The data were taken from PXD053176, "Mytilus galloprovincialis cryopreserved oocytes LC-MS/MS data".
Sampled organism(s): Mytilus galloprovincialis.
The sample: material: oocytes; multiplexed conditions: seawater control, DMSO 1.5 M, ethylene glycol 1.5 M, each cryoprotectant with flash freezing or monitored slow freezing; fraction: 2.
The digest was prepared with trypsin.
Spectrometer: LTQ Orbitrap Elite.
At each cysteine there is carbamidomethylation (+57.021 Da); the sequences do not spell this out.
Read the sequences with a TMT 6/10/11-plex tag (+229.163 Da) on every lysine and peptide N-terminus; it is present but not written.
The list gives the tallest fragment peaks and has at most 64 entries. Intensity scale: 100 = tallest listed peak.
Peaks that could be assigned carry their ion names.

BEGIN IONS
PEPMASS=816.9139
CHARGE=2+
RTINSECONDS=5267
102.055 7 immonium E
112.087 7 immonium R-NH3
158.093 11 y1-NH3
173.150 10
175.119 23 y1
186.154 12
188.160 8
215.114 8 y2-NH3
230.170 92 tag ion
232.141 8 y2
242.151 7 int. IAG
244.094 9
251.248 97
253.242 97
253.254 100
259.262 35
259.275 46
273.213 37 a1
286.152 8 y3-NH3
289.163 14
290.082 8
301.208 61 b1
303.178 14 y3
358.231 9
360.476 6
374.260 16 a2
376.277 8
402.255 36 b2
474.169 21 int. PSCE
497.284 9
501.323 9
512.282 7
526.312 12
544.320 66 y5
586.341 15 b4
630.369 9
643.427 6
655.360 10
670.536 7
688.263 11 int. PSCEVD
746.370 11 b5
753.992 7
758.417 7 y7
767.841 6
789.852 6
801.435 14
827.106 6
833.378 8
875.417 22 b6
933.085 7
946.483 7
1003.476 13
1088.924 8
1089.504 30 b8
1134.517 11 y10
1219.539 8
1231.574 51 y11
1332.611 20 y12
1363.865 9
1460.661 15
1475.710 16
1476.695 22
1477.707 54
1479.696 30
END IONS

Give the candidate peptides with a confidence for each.
ATPSCEVDQIAGR [very strong, 99%]

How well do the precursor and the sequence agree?
Referenced to the computed m/z of 816.9143, the error is -0.5 ppm.

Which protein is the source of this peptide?
Apple domain-containing protein (MGAL_10B050885, A0A8B6C1N8), residues 744 to 756; number of other genes with the same peptide: 1.

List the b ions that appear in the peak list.
b1, b2, b4, b5, b6 and b8.